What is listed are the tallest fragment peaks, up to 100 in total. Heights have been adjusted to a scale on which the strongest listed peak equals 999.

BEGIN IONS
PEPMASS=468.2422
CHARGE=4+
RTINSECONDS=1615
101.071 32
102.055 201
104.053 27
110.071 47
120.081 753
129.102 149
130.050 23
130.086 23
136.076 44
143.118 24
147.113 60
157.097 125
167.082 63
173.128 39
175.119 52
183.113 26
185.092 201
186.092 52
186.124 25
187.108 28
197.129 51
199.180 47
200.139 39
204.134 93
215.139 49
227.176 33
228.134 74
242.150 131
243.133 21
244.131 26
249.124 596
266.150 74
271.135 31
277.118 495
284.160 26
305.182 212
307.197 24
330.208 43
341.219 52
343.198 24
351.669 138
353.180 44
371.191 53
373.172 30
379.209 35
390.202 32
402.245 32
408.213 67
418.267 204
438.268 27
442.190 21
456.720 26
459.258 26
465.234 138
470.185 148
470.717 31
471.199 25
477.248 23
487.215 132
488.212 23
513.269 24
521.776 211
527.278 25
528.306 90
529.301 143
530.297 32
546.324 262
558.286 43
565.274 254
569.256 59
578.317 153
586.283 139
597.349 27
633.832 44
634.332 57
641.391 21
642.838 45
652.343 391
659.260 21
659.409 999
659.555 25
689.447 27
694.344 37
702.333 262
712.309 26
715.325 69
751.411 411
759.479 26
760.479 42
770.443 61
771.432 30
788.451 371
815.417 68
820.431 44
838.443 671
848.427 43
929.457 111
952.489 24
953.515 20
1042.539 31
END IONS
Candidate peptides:
1) KDENVEILNIHGEGFR - near certain
PTMs: none | Molecular formula: C81H128N24O27 | Monoisotopic mass: 1868.9381 Da | Mass error: +0.9 ppm | Matched intensity: 32% | Protein's organism: Cellulophaga lytica
Labelled peaks: y1 at 175.12 | y3 at 379.21 | y5 at 565.27 | y6 at 702.33 | y6²⁺ at 351.67 | y7 at 815.42 | y7²⁺ at 408.21 | y8 at 929.46 | y8²⁺ at 465.23 | y9 at 1042.54 | y9²⁺ at 521.78 | y10²⁺ at 578.32 | y11²⁺ at 642.84 | b2 at 244.13 | b3 at 373.17 | b4 at 487.22 | b5 at 586.28 | b6 at 715.33 | b15²⁺ at 848.43 | y8-NH3²⁺ at 456.72 | y11-H2O²⁺ at 633.83 | y11-NH3²⁺ at 634.33 | b4-NH3 at 470.19 | b5-NH3 at 569.26 | a5 at 558.29 | internal ILN at 341.22 | imm(E) at 102.06 | imm(H) at 110.07 | imm(F) at 120.08

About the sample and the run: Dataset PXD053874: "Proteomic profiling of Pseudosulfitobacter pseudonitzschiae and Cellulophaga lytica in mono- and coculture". The study's record names Cellulophaga lytica and Pseudosulfitobacter pseudonitzschiae. Recorded for this sample: material: cells from agar colonies; medium: RMAR agar (1.2% agar). The protease here was trypsin. Instrument: Orbitrap Exploris 480; fragmentation: HCD.